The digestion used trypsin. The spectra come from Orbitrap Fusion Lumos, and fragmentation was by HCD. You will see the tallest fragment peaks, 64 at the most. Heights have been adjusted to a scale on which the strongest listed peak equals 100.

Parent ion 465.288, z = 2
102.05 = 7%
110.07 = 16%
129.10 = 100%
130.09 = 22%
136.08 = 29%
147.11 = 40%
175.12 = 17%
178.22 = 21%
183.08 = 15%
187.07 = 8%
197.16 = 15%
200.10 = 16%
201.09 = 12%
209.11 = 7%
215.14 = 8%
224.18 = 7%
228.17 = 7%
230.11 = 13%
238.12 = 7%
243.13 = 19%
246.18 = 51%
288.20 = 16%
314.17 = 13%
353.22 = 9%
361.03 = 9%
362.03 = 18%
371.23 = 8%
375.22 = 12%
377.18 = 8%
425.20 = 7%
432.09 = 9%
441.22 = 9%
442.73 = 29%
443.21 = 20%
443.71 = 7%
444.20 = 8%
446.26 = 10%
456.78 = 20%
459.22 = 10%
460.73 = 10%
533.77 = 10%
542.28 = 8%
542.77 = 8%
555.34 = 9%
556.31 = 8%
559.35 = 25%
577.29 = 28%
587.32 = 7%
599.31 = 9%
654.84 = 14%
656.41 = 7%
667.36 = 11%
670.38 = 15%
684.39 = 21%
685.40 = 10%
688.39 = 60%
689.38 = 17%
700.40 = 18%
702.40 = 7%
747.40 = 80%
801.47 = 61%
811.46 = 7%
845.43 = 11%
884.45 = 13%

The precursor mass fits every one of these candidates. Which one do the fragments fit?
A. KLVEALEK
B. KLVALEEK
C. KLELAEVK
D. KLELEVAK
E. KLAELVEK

Which one? C, KLELAEVK. The b and y ions that match come to 3 for A, 3 for B, 10 for C, 6 for D and 5 for E.

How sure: high, 99%
Ion assignments:
129.10 y1-H2O
801.47 y7
688.39 y6
246.18 y2
147.11 y1
559.35 y5
130.09 y1-NH3
684.39 b6
456.78 parent-NH3^2+
443.21 internal-ELAE
670.38 y6-H2O
314.17 internal-ELA
375.22 y3
667.36 b6-NH3
446.26 y4
353.22 b3-H2O
555.34 b5
371.23 b3
224.18 b2-H2O
228.17 y2-H2O
102.05 Imm-E
Probable co-eluting peptide: AQLEAHGITVSDR/3 at m/z 466.25, with y1 175.12, b2 200.10, y3 377.18, y5 577.29, y7 747.40, y8 884.45